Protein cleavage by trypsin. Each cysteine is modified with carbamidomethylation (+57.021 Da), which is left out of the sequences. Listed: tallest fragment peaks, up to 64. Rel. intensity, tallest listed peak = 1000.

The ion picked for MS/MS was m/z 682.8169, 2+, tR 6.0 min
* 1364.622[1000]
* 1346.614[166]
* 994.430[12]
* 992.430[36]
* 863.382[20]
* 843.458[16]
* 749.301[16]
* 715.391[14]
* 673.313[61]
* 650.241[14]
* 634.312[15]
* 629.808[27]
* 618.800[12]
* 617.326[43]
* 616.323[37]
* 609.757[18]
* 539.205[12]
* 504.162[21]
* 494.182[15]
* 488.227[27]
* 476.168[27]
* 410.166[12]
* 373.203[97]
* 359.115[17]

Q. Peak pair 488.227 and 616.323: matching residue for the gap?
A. Measured gap 128.096 versus residue mass 128.095: a match to lysine (K).

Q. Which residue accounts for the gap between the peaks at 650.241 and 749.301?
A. Gap: 99.060 | Match: valine (V) | Residue mass: 99.068

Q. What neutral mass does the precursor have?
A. M = (m/z − 1.00728) × 2 = 1363.619 Da.

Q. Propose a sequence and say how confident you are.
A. EGGDYQVKDPEK
Chance of being right: 99%
Close rivals: none in contention

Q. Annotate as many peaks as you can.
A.
- prec, 1364.622
- y3, 373.203
- y5, 616.323
- b9, 992.430
- y4, 488.227
- b5-H2O, 504.162
- b11++, 609.757
- b4, 359.115
- b7, 749.301
- y7, 843.458
- b6, 650.241
- y6, 715.391

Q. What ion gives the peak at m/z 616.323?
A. The m/z 616.323 peak is y5, meaning the last 5 residues (KDPEK), charge 1+.

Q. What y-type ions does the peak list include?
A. y3, y4, y5, y6 and y7.

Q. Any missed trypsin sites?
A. The peptide has 1, after K8.